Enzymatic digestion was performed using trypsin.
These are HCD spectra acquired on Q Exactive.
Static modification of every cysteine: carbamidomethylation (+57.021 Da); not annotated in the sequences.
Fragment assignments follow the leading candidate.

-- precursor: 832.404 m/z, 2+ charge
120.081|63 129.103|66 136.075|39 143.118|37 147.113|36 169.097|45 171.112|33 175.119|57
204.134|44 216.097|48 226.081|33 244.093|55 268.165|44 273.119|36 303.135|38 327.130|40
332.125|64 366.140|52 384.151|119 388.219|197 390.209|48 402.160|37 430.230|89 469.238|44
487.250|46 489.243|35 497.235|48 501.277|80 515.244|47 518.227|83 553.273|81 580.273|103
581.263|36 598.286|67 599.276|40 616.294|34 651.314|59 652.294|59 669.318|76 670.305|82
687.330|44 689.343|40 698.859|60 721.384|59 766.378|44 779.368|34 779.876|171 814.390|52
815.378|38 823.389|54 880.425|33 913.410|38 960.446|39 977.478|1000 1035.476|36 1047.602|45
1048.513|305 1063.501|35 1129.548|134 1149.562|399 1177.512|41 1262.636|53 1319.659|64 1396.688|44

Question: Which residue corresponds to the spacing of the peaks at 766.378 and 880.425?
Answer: The observed gap, 114.047, agrees with the residue mass of asparagine (N), 114.043.

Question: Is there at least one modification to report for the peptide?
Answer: Modifications to report: none.

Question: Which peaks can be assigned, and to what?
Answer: {"y9": 977.478, "y11": 1149.562, "y10": 1048.513, "b4-H2O": 384.151, "b7-NH3": 670.305, "y4": 553.273, "b7-H2O": 669.318, "b6-H2O": 598.286, "y13": 1319.659, "y1": 175.119, "b2": 244.093, "prec-H2O++": 823.389, "y12": 1262.636, "b5-H2O": 497.235, "y3": 390.209, "a2": 216.097, "b5": 515.244, "a5": 487.250, "int(AP)": 169.097, "b7": 687.330, "y7": 766.378, "b3-H2O": 327.130, "Y immonium": 136.075, "y9-NH3": 960.446, "b4": 402.160, "int(GL-CO)": 143.118, "int(NTG)": 273.119, "y9++": 489.243, "b6": 616.294, "int(GL)": 171.112, "y8": 880.425, "b2-H2O": 226.081}

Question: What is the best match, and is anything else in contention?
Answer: ENTGLTAPNGGVYTNR
Est. probability: 99%
Other contenders: nothing close

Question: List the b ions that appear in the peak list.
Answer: b2, b4, b5, b6 and b7.

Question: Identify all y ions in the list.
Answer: y1, y3, y4, y7, y8, y9, y10, y11, y12 and y13.

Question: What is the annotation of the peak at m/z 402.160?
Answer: The m/z 402.160 peak is b4, meaning the first 4 residues (ENTG), charge 1+.